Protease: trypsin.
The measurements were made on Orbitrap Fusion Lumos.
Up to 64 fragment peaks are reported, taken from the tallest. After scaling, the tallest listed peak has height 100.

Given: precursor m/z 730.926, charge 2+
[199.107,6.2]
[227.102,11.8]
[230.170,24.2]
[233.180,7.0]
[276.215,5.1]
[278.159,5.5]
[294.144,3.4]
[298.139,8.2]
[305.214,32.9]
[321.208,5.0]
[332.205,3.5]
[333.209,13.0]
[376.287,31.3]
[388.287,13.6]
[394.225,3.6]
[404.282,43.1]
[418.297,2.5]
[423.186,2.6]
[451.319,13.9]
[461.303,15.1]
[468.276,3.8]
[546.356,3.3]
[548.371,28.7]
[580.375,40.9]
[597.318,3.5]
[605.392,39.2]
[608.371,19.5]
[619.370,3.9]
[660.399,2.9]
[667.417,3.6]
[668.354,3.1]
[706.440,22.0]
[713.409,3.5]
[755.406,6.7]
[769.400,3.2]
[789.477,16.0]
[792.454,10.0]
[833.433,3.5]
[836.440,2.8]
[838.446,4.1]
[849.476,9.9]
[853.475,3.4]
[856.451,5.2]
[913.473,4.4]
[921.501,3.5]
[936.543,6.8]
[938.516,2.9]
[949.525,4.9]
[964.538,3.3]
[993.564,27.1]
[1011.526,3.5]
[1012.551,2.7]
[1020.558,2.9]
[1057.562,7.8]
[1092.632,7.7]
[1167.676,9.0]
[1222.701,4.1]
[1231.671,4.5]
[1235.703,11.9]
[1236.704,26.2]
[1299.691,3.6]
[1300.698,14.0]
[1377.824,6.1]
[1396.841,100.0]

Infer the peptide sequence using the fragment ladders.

The precursor has m/z 730.926 and charge 2+, which gives a neutral mass of 1459.837 Da.

y series, read from the C-terminus, starting from water plus a proton (19.018):
y1 451.319: +432.301 = K(+304.21)
y2 548.371: +97.052 = P
y3 605.392: +57.021 = G
y4 706.440: +101.048 = T
y5 853.475: +147.035 = M(+15.99)
y7 1057.562: +204.087 = a gap that may be F + G (this step gives no order)
From the last y ion to the whole peptide (MH+): 403.28 = V with the terminal +304.21

b ladder as read from the N-terminus, with a proton (1.007) as the base:
b1 404.282: +403.275 = V with the terminal +304.21
b2 461.303: +57.021 = G
b3 608.371: +147.068 = F
b4 755.406: +147.035 = M(+15.99)
b5 856.451: +101.045 = T
b6 913.473: +57.022 = G
Gap between the last b ion and the whole peptide (MH+, less water): 529.36 = a gap that may be K(+304.21) + P (this step gives no order)

The peptide comes out as (tmtpro)-VGFM(ox)TGPK(tmtpro), calculated mass 1459.835 Da.

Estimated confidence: confident, 99%
Fragment assignments: 305.21 (whole tag), 376.29 (a1), 404.28 (b1), 451.32 (y1), 461.30 (b2), 548.37 (y2), 580.38 (a3), 605.39 (y3), 608.37 (b3), 706.44 (y4), 755.41 (b4), 789.48 (y5-CH4SO), 792.45 (b5-CH4SO), 836.44 (y5-NH3), 838.45 (b5-H2O), 849.48 (b6-CH4SO), 853.48 (y5), 856.45 (b5), 913.47 (b6), 936.54 (y6-CH4SO), 993.56 (y7-CH4SO), 1057.56 (y7)